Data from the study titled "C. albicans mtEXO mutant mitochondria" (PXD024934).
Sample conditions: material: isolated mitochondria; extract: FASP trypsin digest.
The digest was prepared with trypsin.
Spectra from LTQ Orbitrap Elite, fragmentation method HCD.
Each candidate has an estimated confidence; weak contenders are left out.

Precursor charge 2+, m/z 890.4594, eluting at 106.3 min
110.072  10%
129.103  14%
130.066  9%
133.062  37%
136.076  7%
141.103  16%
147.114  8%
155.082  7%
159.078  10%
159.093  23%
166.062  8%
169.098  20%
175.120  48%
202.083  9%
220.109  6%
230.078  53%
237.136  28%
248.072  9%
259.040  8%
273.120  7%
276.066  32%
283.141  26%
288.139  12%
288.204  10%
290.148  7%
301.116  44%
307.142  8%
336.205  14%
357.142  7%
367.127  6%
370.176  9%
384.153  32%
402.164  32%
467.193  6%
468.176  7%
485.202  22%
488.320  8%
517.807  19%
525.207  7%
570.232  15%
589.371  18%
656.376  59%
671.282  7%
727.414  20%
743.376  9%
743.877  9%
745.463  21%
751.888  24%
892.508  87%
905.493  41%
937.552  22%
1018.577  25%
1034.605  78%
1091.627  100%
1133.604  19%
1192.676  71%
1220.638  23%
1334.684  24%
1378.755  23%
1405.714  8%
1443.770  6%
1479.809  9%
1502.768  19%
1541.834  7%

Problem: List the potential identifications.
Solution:
* NDATWTGPPLAPGLVDR (prob. 99%)

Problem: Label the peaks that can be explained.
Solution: y1 = 175.120, y2 = 290.148, y6 = 656.376, y7 = 727.414, y9 = 937.552, y10 = 1034.605, y10++ = 517.807, y11 = 1091.627, y12 = 1192.676, y13 = 1378.755, y14 = 1479.809, b2 = 230.078, b3 = 301.116, b4 = 402.164, b4-H2O = 384.153, b5-H2O = 570.232, b6-H2O = 671.282, a2 = 202.083, a3 = 273.120, AP-CO internal = 141.103, GP internal = 155.082, TG internal = 159.078, AP internal = 169.098, TW internal = 288.139, immonium W = 159.093

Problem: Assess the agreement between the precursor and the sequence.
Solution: That is an error of +5.1 ppm, since the calculated m/z is 890.4549.

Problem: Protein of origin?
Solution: Malate synthase (MLS1, Q5APD2), residues 79 to 95.

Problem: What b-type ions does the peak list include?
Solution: b2, b3 and b4.

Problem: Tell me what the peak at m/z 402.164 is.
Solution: m/z 402.164, ion b4, the first 4 residues (NDAT), charge 1+.